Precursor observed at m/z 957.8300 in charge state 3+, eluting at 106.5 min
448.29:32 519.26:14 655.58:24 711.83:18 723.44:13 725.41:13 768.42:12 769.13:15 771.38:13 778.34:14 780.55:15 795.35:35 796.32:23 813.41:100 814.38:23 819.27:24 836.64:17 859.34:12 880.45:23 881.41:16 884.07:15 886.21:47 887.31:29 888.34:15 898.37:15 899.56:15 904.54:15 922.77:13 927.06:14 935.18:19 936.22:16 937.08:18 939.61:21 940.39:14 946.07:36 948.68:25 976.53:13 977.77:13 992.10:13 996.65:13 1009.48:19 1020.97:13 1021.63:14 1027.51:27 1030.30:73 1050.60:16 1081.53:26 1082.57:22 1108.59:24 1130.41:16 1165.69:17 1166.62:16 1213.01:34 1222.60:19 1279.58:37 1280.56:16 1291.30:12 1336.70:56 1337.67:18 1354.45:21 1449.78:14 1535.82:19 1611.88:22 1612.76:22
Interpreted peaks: y4 at 448.29, y5 +A at 519.26, y8 +M[Oxidation]DV at 880.45, y10 +VA at 1050.60, y11 +D at 1165.69, y12 +G at 1222.60, y13 +G at 1279.58, y15 +IG at 1449.78, y15^2 at 725.41, y21^2 at 1030.30, y23^2 +SI at 1130.41, b8 at 813.41, b14^2 at 711.83, b15 +I at 1535.82, b15^2 at 768.42, b21^2 at 996.65, b25^2 at 1213.01, b8-H2O at 795.35, y27^2 or y14 at 1336.70, b8-H2O isotope at 796.32, b8 isotope at 814.38, y8 isotope at 881.41, y11 isotope at 1166.62, y13 isotope at 1280.56
Leading candidate: QAQGDISIPQSALIIGGGDVAM[Oxidation]DVASTLK 0.90
Modified residues: oxidation on M22; Molecular formula: C122H207N33O44S; Calculated monoisotopic mass: 2870.4695 Da; Error: -0.5 ppm; Matched intensity: 47%; Cleavages seen: 11 of 28; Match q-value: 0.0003; Protein match: NAD-dependent dihydropyrimidine dehydrogenase subunit PreT (preT, Q8X645); Location: 245-273; Organism: Escherichia coli

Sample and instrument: The specimen is from Escherichia coli. Recorded for this sample: method: C18 nanoLC, Orbitrap Fusion Lumos, positive mode, DDA CID. Cleavage enzyme: trypsin. Fragmentation technique: CID. Expect fragment mass errors of up to 0.5 m/z.